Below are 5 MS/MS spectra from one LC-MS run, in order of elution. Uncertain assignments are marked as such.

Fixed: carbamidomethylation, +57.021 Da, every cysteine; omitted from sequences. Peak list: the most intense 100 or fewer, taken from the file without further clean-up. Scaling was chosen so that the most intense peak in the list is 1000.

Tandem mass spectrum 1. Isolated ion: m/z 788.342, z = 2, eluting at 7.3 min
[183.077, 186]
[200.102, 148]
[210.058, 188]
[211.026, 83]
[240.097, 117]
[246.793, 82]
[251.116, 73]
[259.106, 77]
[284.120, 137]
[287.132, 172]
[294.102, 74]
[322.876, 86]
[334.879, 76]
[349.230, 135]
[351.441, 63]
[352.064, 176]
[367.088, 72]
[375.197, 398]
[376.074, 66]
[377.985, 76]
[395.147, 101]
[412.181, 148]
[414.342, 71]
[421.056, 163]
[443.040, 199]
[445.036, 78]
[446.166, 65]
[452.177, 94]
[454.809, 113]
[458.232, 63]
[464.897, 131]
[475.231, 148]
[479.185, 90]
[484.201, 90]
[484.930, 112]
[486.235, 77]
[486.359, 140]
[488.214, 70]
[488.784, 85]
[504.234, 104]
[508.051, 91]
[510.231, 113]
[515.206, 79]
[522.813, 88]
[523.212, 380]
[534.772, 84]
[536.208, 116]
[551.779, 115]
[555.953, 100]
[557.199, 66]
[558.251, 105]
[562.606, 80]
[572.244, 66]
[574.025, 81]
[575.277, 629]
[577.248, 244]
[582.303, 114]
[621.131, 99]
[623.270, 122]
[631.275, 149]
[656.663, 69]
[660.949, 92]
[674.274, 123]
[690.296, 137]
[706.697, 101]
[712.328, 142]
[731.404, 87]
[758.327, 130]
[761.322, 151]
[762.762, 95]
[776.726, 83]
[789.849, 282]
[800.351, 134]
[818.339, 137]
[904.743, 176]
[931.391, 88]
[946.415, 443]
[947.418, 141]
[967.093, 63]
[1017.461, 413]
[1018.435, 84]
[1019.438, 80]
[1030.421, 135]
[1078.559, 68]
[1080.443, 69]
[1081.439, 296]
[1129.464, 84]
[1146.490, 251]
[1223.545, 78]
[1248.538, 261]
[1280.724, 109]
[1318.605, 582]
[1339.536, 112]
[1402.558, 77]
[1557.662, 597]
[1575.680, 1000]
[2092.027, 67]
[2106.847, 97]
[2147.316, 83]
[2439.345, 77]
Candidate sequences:
  EQATEAQQDAEAER 0.99
Elemental formula: C61H98N20O29
Theoretical neutral mass: 1574.6809 Da
Bonds covered: 9 of 13
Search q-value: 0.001
Interpreted peaks:
240.097	b2-H2O
287.132	y2-NH3
375.197	y3
412.181	b4-H2O
486.235	y4-H2O
504.234	y4
558.251	y5-NH3
575.277	y5
690.296	y6
758.327	b7
800.351	y7-H2O
946.415	y8
947.418	y8 M+1
1017.461	y9
1129.464	y10-NH3
1146.490	y10
1318.605	y12
1575.680	p

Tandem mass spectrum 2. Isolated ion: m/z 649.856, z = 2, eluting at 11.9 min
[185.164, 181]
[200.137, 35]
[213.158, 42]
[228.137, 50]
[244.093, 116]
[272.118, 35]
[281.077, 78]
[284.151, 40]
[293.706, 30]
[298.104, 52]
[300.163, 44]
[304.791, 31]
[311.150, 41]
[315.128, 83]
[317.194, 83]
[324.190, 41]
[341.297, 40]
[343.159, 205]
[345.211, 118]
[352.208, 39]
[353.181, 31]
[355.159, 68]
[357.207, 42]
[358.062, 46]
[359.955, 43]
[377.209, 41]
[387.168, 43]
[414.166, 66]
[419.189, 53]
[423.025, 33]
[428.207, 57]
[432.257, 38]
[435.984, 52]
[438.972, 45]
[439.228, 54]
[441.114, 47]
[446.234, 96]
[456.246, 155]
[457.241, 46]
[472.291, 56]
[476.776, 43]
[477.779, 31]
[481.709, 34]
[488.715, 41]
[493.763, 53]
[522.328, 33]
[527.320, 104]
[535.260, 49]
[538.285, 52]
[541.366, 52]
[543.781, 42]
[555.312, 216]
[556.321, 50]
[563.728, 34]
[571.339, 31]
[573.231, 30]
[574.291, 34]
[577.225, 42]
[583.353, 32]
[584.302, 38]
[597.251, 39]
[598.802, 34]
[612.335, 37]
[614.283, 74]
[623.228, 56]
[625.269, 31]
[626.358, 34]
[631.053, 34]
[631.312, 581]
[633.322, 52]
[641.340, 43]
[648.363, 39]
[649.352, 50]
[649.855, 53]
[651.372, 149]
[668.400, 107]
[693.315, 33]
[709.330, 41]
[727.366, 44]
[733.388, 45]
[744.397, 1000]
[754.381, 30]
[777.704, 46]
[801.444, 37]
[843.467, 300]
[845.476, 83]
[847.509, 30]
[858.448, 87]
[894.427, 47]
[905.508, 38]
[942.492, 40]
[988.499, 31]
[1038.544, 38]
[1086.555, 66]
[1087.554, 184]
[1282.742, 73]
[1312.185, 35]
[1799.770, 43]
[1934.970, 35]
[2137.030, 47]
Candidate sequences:
  LVDQVIGQEAAR 0.99
Elemental formula: C55H95N17O19
Theoretical neutral mass: 1297.6990 Da
Bonds covered: 7 of 11
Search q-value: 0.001
Interpreted peaks:
185.164	a2
213.158	b2
244.093	internal DQ
300.163	y3-NH3
315.128	internal GQE
317.194	y3
343.159	internal VDQ
446.234	y4
456.246	b4
527.320	a5
535.260	y10-NH3(2+)
538.285	b5-NH3
543.781	y10(2+)
555.312	b5
574.291	y5
584.302	y11-H2O(2+)
614.283	y6-NH3
631.312	y6
641.340	p-NH3(2+)
649.855	p(2+)
668.400	b6
727.366	y7-NH3
744.397	y7
843.467	y8
1086.555	y10

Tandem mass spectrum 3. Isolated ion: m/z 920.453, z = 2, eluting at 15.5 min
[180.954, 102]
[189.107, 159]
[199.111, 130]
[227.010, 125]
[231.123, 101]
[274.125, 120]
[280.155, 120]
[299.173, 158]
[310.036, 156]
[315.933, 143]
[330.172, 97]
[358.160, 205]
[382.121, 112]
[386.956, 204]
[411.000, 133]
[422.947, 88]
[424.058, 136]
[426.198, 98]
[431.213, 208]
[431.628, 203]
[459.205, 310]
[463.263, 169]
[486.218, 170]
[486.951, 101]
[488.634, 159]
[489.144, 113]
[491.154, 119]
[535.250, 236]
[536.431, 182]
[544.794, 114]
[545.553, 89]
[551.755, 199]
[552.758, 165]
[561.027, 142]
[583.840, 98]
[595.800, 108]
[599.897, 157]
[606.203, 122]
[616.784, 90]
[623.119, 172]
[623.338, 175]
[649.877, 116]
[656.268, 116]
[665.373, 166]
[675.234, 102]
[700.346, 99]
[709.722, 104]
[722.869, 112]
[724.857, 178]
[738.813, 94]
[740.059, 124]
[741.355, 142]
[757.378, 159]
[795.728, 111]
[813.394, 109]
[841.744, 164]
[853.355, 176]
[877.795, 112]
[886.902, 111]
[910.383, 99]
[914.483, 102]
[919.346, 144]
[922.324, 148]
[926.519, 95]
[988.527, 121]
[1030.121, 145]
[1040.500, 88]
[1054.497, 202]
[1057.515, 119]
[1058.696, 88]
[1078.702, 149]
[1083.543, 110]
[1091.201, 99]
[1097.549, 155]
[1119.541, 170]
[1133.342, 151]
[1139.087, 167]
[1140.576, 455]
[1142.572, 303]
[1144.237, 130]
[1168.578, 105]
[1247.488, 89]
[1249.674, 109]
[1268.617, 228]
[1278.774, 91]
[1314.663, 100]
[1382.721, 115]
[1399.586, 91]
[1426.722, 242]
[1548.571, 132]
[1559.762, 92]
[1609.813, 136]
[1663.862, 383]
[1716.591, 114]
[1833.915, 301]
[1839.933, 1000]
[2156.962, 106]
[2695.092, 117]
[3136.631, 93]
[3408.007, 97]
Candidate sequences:
  TIDEIQGFSTNVTTASR 0.90
Elemental formula: C77H126N22O30
Theoretical neutral mass: 1838.9010 Da
Bonds covered: 6 of 16
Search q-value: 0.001
Interpreted peaks:
330.172	b3
431.213	a4
459.205	b4
700.346	b6
757.378	b7
813.394	y15(2+)
1083.543	y10
1140.576	y11
1268.617	y12

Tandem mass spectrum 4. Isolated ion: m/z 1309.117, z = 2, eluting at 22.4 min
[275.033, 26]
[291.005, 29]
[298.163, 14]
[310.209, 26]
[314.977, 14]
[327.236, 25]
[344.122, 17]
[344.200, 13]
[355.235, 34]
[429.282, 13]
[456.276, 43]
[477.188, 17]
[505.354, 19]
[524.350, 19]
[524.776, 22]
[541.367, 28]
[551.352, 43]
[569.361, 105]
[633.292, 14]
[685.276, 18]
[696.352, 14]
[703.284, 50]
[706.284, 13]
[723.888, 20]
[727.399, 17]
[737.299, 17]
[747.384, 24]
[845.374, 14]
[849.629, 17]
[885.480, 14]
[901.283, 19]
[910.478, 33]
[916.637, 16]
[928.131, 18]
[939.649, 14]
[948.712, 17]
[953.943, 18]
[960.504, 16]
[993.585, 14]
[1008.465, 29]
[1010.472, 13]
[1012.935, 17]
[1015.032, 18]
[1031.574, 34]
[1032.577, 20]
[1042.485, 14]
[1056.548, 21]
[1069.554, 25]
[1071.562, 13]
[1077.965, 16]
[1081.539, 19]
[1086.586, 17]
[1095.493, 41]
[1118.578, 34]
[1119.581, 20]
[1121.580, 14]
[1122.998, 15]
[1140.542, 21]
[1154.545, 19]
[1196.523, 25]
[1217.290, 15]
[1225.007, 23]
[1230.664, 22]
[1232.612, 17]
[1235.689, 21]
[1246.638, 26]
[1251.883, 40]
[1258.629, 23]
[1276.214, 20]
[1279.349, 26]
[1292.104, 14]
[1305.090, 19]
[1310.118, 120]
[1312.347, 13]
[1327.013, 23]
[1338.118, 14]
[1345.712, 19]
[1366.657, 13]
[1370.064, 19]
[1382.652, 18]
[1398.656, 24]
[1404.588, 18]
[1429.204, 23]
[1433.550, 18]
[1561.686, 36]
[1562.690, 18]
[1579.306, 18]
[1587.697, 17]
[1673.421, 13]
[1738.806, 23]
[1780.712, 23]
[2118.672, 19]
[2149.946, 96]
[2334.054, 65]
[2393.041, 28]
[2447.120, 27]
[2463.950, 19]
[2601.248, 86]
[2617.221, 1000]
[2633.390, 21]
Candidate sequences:
  GILALTPDEFGGSYTSFDINENTR 0.90
Elemental formula: C115H173N29O41
Theoretical neutral mass: 2616.2344 Da
Bonds covered: 10 of 23
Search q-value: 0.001
Interpreted peaks:
327.236	a4
355.235	b4
541.367	a6
551.352	b6-H2O
569.361	b6
633.292	y5
845.374	y15-H2O(2+)
910.478	b9
1008.465	y8
1095.493	y9
1122.998	y20-H2O(2+)
1258.629	b13
1738.806	b17-H2O
2149.946	y19
2334.054	y21
2447.120	y22
2617.221	p

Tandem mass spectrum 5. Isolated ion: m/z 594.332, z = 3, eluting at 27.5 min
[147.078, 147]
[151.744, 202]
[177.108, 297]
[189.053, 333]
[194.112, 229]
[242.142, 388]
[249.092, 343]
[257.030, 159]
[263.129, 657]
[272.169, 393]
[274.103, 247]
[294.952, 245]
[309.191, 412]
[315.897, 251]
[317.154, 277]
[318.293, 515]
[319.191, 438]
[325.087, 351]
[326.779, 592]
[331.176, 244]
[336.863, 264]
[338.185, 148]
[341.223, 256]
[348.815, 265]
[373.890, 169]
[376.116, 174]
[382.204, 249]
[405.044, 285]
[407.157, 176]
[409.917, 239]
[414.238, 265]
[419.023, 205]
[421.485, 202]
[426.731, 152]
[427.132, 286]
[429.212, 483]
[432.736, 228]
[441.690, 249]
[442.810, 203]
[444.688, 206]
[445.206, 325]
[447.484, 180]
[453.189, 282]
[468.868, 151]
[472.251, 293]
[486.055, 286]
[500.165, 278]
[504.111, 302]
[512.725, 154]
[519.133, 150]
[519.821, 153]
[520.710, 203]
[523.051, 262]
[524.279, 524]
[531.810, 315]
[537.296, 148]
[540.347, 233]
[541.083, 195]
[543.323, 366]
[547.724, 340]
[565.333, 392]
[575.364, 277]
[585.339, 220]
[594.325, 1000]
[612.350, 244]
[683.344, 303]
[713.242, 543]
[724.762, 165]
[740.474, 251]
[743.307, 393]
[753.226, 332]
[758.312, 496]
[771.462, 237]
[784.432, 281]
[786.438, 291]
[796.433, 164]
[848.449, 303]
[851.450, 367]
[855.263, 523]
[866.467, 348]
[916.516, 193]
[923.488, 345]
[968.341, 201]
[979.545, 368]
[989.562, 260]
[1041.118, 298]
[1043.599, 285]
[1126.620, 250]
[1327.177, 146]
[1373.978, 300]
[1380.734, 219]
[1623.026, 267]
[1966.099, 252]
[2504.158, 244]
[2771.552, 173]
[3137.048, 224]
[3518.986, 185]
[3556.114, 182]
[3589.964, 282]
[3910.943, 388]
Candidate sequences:
  LGAASAIAFLALSAYVSR 0.60
  other 0.40
Interpreted peaks:
382.204	b5-H2O
524.279	y4
784.432	b9-H2O
848.449	y8-H2O
866.467	y8
979.545	y9
1126.620	y10

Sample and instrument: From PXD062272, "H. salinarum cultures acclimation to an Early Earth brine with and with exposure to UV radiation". This sample is of Halobacterium salinarum NRC-1 origin. The study tests whether acclimation of Halobacterium salinarum to Early Earth and Mars analogue brines changes cell envelope composition and affects how well envelope proteins survive UV irradiation in brine. Cell envelope extracts from control and brine-acclimated cultures were incubated in a chaotropic brine (E2), with or without UV exposure, and their proteins were profiled by LC-MS/MS. Recorded for this sample: strain: NRC-1; material: cell envelope extract; extract: cell envelope proteins, tryptic digest. Digest: trypsin. Mass spectrometer used: maXis.